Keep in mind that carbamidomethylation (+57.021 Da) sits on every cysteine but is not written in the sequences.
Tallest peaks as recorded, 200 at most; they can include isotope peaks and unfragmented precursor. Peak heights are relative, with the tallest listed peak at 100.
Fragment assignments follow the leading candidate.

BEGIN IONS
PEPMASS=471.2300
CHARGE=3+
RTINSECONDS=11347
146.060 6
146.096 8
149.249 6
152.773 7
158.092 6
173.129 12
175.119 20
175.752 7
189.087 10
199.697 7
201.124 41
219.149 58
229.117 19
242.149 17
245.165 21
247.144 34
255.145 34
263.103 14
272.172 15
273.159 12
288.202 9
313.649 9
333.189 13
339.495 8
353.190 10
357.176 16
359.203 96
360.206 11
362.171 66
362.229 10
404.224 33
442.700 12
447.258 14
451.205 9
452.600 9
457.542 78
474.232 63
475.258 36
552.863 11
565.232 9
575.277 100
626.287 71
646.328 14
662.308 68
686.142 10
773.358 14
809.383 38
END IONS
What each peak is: 175.119 -> y1; 272.172 -> y2; 359.203 -> y3; 474.232 -> y4; 575.277 -> y5; 662.308 -> y6; 809.383 -> y7; 247.144 -> b2; 362.171 -> b3; 475.258 -> b4; 158.092 -> y1-NH3; 255.145 -> y2-NH3; 219.149 -> a2; 447.258 -> a4; 189.087 -> internal ST; 201.124 -> internal DL-CO; 229.117 -> internal DL; 242.149 -> internal LQ; 263.103 -> internal FD; 357.176 -> internal DLQ; 360.206 -> y3 isotope
Shortlist:
1. VFDLQFSTDSPR | good
Mods: none | Monoisotopic mass: 1410.6779 Da | Error: -6.9 ppm | Intensity explained: 65% | Bonds covered: 10 of 11 | Source protein: Condensin complex subunit 2 (NCAPH, Q15003) | Neutral mass: 1410.668 Da | Stretches of unproven order: V1-F2

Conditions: The sample under study is from Homo sapiens. Sample conditions: strain: U2OS; material: whole cell lysate; method: SILAC (light vs heavy arginine), Q Exactive Top10 DDA. Digested with trypsin. The method of fragmentation was HCD.